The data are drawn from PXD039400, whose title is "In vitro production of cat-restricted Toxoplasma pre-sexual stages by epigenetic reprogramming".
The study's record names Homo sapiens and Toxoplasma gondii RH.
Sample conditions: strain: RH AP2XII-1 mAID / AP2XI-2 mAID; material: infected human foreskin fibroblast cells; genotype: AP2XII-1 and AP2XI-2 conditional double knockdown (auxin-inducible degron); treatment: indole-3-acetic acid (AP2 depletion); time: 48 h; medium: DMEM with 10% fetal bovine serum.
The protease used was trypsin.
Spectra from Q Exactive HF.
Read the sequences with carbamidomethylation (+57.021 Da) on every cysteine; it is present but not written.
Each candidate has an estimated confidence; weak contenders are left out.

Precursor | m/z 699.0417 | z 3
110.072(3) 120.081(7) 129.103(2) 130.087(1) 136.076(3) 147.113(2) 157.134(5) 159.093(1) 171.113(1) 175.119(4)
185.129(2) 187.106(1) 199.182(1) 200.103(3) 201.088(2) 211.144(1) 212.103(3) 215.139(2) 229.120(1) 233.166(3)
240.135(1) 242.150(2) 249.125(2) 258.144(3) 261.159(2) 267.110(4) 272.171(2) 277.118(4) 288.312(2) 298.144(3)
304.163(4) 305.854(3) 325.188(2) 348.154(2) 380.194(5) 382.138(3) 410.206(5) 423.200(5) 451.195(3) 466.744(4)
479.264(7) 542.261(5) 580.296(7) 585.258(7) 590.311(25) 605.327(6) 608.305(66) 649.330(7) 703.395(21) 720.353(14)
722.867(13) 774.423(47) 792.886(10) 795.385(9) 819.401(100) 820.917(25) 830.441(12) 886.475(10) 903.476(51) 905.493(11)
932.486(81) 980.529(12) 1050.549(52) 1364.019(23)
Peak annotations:
  147.113 y1 +K
  590.311 y5
  703.395 y6 +L
  903.476 y8 +EA
  1050.549 y9 +F
  267.110 b2 +HE
  380.194 b3 +I
  479.264 b4 +V
  240.135 b4++
  608.305 b5 +E
  819.401 b7 +PN
  410.206 b7++
  932.486 b8 +L
  466.744 b8++
  129.103 y1-H2O
  130.087 y1-NH3
  258.144 y2-H2O
  157.134 int. AL-CO
  185.129 int. AL
  201.088 int. EA
  212.103 int. PN
  229.120 int. VE
  233.166 int. LF-CO
  249.125 int. FE-CO
  261.159 int. LF
  277.118 int. FE
  325.188 int. PNL
  348.154 int. FEA
  110.072 Imm-H
  120.081 Imm-F
Match: HEIVEPNLLFEALSNLEK
Confidence: 0.99
Explained intensity: 64%
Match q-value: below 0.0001
Taxon: Toxoplasma gondii
Observed mass: 2094.103 Da
Residues the ladder does not order: H1-E2, P6-N7, E11-A12, S14-E17